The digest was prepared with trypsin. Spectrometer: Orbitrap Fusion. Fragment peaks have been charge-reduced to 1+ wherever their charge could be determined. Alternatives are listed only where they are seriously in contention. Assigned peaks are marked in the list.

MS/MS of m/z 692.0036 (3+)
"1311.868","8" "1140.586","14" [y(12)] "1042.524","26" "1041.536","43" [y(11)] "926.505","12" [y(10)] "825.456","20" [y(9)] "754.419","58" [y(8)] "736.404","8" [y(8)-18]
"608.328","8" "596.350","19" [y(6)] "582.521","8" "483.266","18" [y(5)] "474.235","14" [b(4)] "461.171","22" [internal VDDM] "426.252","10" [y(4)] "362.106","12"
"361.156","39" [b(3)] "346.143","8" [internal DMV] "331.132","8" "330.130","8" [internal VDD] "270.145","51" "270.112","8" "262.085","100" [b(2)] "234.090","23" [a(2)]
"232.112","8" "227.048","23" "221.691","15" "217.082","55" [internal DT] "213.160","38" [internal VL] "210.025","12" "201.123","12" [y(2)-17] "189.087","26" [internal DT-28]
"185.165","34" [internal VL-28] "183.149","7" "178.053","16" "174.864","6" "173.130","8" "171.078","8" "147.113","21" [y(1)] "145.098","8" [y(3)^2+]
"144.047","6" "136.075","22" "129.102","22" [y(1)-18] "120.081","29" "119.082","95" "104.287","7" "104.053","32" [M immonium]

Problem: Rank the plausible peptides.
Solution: TC[+57.0215]VLVDDMVDTAGTLGHAAK (prob. 0.99)